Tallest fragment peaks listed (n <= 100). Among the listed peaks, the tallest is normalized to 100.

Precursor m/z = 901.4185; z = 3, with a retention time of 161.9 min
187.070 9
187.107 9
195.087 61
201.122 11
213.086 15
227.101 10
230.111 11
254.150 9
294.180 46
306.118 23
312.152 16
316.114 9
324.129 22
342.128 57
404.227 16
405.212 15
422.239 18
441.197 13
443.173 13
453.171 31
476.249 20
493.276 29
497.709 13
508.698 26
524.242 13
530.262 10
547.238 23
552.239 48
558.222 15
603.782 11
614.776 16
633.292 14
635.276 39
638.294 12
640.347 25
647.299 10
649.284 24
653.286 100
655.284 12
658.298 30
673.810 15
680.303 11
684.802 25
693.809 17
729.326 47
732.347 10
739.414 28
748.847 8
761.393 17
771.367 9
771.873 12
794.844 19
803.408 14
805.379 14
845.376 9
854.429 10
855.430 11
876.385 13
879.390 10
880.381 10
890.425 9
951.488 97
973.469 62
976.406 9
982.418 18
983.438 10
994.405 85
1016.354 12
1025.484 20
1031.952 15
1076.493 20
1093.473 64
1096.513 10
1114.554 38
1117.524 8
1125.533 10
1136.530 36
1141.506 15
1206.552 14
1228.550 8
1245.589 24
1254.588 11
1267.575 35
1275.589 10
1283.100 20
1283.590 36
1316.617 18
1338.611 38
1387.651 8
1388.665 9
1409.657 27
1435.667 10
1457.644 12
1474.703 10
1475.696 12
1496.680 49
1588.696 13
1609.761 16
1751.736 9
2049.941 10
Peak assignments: nothing assigned
Leading candidate: no reliable match

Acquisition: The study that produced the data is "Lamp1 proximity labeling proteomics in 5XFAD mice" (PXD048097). This one is from Mus musculus. Sample conditions: treatment: proximity labeling with Lamp1 bait. The peptides result from digestion with trypsin. Mass spectrometer: Q Exactive. Fragmentation method: HCD.